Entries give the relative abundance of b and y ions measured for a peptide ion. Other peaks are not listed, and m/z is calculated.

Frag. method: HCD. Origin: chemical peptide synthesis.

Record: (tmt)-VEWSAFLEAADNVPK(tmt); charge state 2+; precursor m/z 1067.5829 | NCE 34
329.239 11 b1
376.276 5 y1
458.281 18 b2
473.328 100 y2
572.397 6 y3
644.361 10 b3
686.440 19 y4
731.393 11 b4
801.467 6 y5
802.430 15 b5
872.504 6 y6
943.541 8 y7
949.498 17 b6
1062.582 12 b7
1072.584 6 y8
1185.668 4 y9
1191.625 11 b8
1262.662 6 b9
1332.736 3 y10
1333.699 3 b10
1403.773 2 y11
1448.726 7 b11
1490.805 2 y12
1562.769 5 b12
1661.837 5 b13
1676.885 1 y13

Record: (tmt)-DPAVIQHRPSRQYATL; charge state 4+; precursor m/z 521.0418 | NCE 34
132.102 14 y1
233.150 9 y2
345.197 41 b1
442.250 29 b2
490.604 2 y12+++
496.286 3 b11+++
513.287 100 b3
523.627 1 y13+++
538.972 2 b12+++
546.301 5 y9++
573.833 2 b8++
579.657 2 y15+++
593.327 9 b13+++
612.355 58 b4
614.831 33 y10++
617.006 19 b14+++
650.688 19 b15+++
678.860 71 y11++
725.440 6 b5
735.402 68 y12++
784.936 18 y13++
820.455 2 y14++
935.495 6 y8

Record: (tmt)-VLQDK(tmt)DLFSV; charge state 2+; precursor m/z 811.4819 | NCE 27
205.118 1 y2
329.239 28 b1
442.323 12 b2
521.837 7 b5++
570.381 7 b3
579.350 100 b6++
635.892 40 b7++
685.408 34 b4
709.426 77 b8++
752.942 38 b9++
937.556 25 y6
1052.583 4 y7
1180.641 6 y8
1293.725 12 y9

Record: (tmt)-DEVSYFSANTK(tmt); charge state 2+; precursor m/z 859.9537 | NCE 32
345.197 55 b1
376.276 44 y1
474.240 100 b2
477.323 33 y2
573.308 58 b3
591.366 35 y3
660.340 56 b4
662.403 30 y4
749.435 54 y5
823.404 44 b5
896.504 44 y6
970.472 36 b6
1057.504 22 b7
1059.567 23 y7
1128.541 15 b8
1146.599 47 y8
1242.584 15 b9
1245.668 17 y9
1343.632 7 b10
1374.710 14 y10

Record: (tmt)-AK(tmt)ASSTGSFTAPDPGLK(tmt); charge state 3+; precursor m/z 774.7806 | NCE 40
301.207 4 b1
322.221 16 y4++
329.736 2 b2++
365.255 2 b3++
376.276 37 y1
408.771 5 b4++
452.287 5 b5++
489.360 9 y2
502.811 8 b6++
531.321 18 b7++
546.381 20 y3
574.837 38 b8++
643.434 100 y4
648.372 12 b9++
658.465 5 b2
698.895 6 b10++
729.502 3 b3
758.461 4 y5
816.534 2 b4
855.514 5 y6
903.566 2 b5
1061.635 2 b7
1148.668 3 b8
1295.736 1 b9
1396.784 1 b10

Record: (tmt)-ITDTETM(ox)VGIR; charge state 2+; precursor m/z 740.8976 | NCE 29
175.119 30 y1
343.254 51 b1
345.224 4 y3
444.302 17 b2
559.329 100 b3
660.377 4 b4
692.376 18 y6
789.419 26 b5
821.419 4 y7
890.467 13 b6
922.466 62 y8
1037.502 23 b7
1136.571 13 b8
1138.541 46 y10
1193.592 9 b9
1306.676 12 b10

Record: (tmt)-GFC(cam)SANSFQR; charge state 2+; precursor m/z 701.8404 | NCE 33
175.119 100 y1
287.192 38 b1
303.178 9 y2
434.260 27 b2
450.246 10 y3
537.278 40 y4
594.291 26 b3
651.321 12 y5
681.323 44 b4
722.358 14 y6
752.360 43 b5
809.390 23 y7
866.403 44 b6
953.435 45 b7
969.421 20 y8
1100.503 24 b8
1116.489 15 y9
1228.562 30 b9

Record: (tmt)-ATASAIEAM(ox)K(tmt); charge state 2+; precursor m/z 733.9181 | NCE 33
301.207 87 b1
376.276 100 y1
402.255 55 b2
473.292 33 b3
523.311 17 y2
560.324 48 b4
594.348 33 y3
631.361 62 b5
723.391 26 y4
744.445 68 b6
836.475 27 y5
873.488 67 b7
907.512 15 y6
944.525 56 b8
994.544 31 y7
1091.560 11 b9
1166.629 29 y9

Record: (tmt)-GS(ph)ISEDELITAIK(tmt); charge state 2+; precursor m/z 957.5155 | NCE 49
287.192 100 b1
376.276 97 y1
489.360 31 y2
560.397 15 y3
661.445 14 y4
774.529 4 y5
1027.418 5 b7

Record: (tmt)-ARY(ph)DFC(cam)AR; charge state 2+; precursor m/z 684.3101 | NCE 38
175.119 100 y1
246.156 22 y2
301.207 6 b1
406.187 9 y3
408.186 21 b4++
457.308 6 b2
481.720 4 b5++
534.210 3 y7++
553.255 93 y4
561.736 18 b6++
597.254 19 b7++
668.282 6 y5
700.338 2 b3
815.365 52 b4
911.312 4 y6
962.433 4 b5
1122.464 4 b6
1193.501 12 b7

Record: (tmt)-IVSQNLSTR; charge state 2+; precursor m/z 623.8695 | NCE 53
175.119 71 y1
276.167 12 y2
343.254 100 b1
363.199 7 y3
442.323 60 b2
476.283 5 y4
529.355 34 b3
590.326 3 y5
657.413 20 b4
771.456 7 b5
805.416 3 y7
904.485 2 y8

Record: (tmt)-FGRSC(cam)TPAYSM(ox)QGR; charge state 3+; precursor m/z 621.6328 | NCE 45
175.119 92 y1
232.140 29 y2
295.684 44 b3++
339.200 18 b4++
360.199 37 y3
377.239 37 b1
419.216 16 b5++
434.260 30 b2
469.739 32 b6++
507.234 3 y4
518.266 18 b7++
553.784 100 b8++
594.266 4 y5
635.316 41 b9++
677.393 15 b4
678.832 23 b10++
752.350 5 b11++
757.330 7 y6
828.367 4 y7
837.424 5 b5
925.420 3 y8
938.472 7 b6
1035.524 3 b7
1106.561 18 b8
1269.625 1 b9
1356.657 3 b10
1486.653 1 y13